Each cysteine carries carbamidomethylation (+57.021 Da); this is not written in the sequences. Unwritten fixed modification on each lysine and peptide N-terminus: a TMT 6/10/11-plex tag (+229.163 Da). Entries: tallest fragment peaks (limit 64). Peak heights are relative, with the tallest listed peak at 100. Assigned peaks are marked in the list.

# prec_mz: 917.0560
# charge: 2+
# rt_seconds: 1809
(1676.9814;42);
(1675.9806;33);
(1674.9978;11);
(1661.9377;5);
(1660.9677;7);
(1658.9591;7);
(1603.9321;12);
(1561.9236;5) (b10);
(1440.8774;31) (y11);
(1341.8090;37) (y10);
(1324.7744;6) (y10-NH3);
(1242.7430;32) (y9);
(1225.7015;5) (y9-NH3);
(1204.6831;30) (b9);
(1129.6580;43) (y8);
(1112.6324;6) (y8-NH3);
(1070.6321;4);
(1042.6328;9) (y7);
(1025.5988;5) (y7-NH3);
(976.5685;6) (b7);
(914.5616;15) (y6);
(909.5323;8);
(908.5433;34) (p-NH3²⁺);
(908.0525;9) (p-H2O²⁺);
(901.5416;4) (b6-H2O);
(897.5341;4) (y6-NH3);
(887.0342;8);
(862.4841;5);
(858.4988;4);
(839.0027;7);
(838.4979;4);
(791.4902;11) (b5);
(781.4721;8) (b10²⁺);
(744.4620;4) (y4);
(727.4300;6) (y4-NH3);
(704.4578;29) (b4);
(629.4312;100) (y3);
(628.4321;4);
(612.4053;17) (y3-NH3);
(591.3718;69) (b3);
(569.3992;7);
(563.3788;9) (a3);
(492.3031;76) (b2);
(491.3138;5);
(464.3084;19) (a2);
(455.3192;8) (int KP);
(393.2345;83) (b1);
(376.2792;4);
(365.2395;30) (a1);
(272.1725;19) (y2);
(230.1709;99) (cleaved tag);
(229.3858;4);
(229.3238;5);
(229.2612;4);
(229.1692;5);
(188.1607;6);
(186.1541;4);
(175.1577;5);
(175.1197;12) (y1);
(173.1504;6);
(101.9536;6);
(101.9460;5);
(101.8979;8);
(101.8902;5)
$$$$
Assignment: YVVISQGLDKPR 99%
Formula: C78[13C]8H143N19[15N]2O22
Precursor error: +2.7 ppm
Share of listed intensity explained: 78%
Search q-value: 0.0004
Protein: Prolow-density lipoprotein receptor-related protein 1 (LRP1, Q07954)
Observed mass: 1832.097 Da
Order taken from the database: none

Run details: Sample species: Homo sapiens. Conditions of this sample: run type: fraction series; material: synovial tissue; mixed groups: rheumatoid arthritis pools and osteoarthritis pools; extract: high pH reversed-phase peptide fraction. Peptides were produced with trypsin as the protease. The spectra come from Q Exactive, and fragmentation was by HCD.